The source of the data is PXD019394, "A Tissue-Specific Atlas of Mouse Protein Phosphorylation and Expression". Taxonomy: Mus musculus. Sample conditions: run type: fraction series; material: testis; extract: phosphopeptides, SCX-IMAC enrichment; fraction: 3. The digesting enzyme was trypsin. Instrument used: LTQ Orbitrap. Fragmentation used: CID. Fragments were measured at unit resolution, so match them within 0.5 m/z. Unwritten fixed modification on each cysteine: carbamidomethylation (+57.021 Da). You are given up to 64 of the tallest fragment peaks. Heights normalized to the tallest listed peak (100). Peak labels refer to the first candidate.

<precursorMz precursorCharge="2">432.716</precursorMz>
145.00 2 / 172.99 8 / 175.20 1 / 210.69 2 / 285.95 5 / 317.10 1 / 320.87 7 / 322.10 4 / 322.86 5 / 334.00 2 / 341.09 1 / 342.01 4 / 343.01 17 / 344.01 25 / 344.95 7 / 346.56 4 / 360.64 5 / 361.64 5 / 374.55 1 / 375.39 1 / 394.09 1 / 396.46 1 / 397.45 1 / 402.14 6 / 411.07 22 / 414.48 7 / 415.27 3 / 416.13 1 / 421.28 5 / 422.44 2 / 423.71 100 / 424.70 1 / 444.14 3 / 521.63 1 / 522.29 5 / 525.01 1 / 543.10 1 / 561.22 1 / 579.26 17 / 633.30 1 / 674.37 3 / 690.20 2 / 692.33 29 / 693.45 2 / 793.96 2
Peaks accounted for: b1 at 172.99, b2 at 285.95, y2 at 322.10, b3 at 343.01, y6(2+) at 346.56, y3 at 421.28, y3+i at 422.44, prec-18(2+) at 423.71, b4 at 444.14, y4 at 522.29, y5 at 579.26, y6-18 at 674.37, b6 at 690.20, y6 at 692.33, y6+i at 693.45
Sequence: [+43.0058]-ELGTVM[+15.9949]R
Chance of being right: 0.90
Modifications: carbamylation on the N-terminus and oxidation on M6 | Calculated mass: 863.4171 Da | Intensity explained: 63% | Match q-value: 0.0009 | Precursor neutral mass: 863.417 Da | Order not fixed by the main ion series: none